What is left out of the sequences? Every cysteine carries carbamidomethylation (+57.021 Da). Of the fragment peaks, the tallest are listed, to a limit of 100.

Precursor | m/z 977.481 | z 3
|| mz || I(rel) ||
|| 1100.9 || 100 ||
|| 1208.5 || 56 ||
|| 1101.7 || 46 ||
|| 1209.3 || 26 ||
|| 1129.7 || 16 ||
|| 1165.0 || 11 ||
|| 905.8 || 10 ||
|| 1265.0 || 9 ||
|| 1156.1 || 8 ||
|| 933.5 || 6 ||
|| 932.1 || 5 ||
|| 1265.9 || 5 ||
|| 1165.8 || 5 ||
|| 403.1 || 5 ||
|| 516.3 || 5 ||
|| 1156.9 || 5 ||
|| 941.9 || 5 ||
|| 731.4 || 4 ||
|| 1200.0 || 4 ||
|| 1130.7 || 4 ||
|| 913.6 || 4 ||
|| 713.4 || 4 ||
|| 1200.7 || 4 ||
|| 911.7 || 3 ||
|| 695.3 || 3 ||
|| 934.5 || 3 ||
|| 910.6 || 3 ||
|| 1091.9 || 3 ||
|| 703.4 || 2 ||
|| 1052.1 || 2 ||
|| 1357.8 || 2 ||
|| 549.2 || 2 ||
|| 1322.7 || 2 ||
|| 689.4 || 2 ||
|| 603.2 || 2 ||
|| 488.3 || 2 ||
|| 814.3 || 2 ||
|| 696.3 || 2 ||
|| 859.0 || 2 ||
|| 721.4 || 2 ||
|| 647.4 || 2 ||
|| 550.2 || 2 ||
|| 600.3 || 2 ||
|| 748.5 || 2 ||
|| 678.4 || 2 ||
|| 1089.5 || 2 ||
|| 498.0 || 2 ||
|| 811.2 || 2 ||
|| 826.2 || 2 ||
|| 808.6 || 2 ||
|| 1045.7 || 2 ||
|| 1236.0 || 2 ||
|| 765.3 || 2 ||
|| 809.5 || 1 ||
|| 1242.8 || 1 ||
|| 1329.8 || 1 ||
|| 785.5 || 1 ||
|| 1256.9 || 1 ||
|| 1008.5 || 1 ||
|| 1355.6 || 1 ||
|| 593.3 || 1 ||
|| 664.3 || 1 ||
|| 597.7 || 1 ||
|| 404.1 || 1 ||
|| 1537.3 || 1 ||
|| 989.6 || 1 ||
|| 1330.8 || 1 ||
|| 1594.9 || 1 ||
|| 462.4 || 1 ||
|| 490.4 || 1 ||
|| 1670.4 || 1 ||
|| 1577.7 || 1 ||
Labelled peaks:
689.4 → y7
1052.1 → y20++
1100.9 → y21++ +P
1208.5 → y23++ +SQ
1265.0 → y24++ +I
905.8 → y25+++ +W
403.1 → b3 +SEW
516.3 → b4 +I
603.2 → b5 +S
731.4 → b6 +Q
1200.7 → b22++
713.4 → b6-H2O
488.3 → a4
703.4 → a6
1165.0 → b21++ or y22++
404.1 → b3 M+1
Top candidate: SEWISQPNFSVVTIESHNSVSAGDALR 0.90
Calculated mass: 2929.4206 Da | Explained intensity: 51% | Bonds covered: 8 of 26 | Measured neutral mass: 2929.421 Da | Order not shown by the fragments: S1-E2, N8-V20, S21-A22, G23-R27

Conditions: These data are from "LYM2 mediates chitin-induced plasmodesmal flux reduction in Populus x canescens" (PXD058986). Source species: Populus tremula x Populus alba. Proteins were subjected to digestion with trypsin. Spectra were acquired on LTQ Orbitrap Velos. The fragment scans are low resolution (about ±0.5 m/z).